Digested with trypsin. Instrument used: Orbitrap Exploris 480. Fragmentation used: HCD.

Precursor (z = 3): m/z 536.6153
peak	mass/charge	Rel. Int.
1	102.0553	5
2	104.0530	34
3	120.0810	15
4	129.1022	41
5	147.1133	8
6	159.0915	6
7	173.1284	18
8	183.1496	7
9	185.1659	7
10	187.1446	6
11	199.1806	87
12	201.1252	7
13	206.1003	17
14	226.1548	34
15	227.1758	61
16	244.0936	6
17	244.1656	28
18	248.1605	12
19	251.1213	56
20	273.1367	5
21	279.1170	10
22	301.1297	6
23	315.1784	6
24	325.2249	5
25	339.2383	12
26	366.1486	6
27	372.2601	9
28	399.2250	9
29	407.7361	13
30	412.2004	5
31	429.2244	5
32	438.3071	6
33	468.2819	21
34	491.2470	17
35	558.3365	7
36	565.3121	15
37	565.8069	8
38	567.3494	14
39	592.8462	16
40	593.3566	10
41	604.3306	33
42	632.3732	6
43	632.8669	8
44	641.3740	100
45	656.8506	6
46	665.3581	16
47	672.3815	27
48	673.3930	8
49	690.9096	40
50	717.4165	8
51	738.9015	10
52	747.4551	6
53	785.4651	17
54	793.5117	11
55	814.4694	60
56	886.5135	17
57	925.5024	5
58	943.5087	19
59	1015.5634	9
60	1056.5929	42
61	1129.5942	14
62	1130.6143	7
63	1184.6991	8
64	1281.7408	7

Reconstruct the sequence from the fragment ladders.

Precursor at m/z 536.6153 and 3+, hence neutral mass 1606.824 Da.

Stepping through the y ions from the C-terminus, beginning from water plus a proton (19.018):
y1 147.1133: +128.0955 = K
y2 244.1656: +97.0523 = P
y3 372.2601: +128.0945 = K
y4 558.3365: +186.0764 = W
y5 672.3815: +114.0450 = N
y6 785.4651: +113.0836 = L/I
y7 886.5135: +101.0484 = T
y8 1015.5634: +129.0499 = E
y9 1129.5942: +114.0308 = N
Intact peptide (MH+) less the final y ion: 478.24 = residues not identified by this step

b series (read from the N-terminus; start 1.007, a proton):
b2 279.1170: +278.1097 = possibly D + Y, or F + M
b3 366.1486: +87.0316 = S

The complement of y 1129.5942 lies 113.10 from b 366.1486: L/I

What the steps support is <278.1097>SLNETLNWKPK; they leave the rest open. Mass does not tell L from I, so L stands for either.

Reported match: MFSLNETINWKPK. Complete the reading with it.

The gap of 278.1097 is MF, calculated 278.109.
Peptide mass: 1606.818 Da (calculated).

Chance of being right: 0.99
What each peak is:
y1 147.1133
y2 244.1656
y3 372.2601
y4 558.3365
y5 672.3815
y6 785.4651
y7 886.5135
y8 1015.5634
y9 1129.5942
y9²⁺ 565.3121
y11²⁺ 665.3581
y12²⁺ 738.9015
b2 279.1170
b3 366.1486
y1-H2O 129.1022
y2-H2O 226.1548
y11-NH3²⁺ 656.8506
a2 251.1213
int(NWK) 429.2244
immonium E 102.0553
immonium M 104.0530
immonium F 120.0810
immonium W 159.0915